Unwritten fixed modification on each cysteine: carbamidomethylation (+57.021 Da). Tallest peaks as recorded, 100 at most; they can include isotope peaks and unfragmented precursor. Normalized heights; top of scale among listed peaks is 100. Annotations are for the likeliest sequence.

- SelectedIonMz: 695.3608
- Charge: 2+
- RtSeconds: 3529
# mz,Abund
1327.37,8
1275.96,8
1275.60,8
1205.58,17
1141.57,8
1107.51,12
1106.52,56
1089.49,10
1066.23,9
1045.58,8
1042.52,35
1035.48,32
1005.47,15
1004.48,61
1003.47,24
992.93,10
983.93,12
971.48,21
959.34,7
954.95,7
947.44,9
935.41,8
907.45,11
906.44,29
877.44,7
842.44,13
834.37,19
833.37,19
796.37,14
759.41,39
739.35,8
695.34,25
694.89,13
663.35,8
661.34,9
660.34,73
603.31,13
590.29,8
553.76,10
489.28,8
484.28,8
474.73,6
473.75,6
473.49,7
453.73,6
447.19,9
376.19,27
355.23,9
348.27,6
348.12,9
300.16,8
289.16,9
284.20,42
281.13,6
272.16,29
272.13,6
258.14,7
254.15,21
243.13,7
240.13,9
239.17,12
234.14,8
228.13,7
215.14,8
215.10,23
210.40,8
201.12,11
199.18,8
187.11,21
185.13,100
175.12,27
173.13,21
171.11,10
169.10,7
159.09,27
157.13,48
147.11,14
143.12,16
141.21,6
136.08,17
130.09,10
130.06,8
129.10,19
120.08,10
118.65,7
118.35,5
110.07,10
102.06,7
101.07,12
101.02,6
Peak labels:
  175.12 y1+ +R
  289.16 y2+ +N
  376.19 y3+ +S
  489.28 y4+ +L
  603.31 y5+ +N
  660.34 y6+ +G
  759.41 y7+ +V
  906.44 y8+ +M(ox)
  453.73 y8++
  1035.48 y9+ +E
  1106.52 y10+ +A
  553.76 y10++
  1205.58 y11+ +V
  185.13 b2+ +AL
  284.20 b3+ +V
  355.23 b4+ +A
  484.28 b5+ +E
  971.48 y9-CH4SO+
  1042.52 y10-CH4SO+
  1089.49 y10-NH3+
  157.13 a2+
  143.12 internal VA-CO
  171.11 internal VA
  173.13 internal LS-CO
  201.12 internal LS
  228.13 internal NL
  300.16 internal VAE
  348.12 internal AEM(ox)
  102.06 imm(E)
  661.34 y6+ M+1
ID: ALVAEM(ox)VGNLSNR (99%)
Mods: oxidation on M6; Monoisotopic mass: 1388.7082 Da; Backbone bonds with an ion: 11 of 12; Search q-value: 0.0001; Observed mass: 1388.707 Da; Stretches of unproven order: A1-L2

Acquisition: The sample was taken from Marchantia polymorpha. Digestion was done with trypsin. Which instrument and fragmentation? Q Exactive Plus and HCD.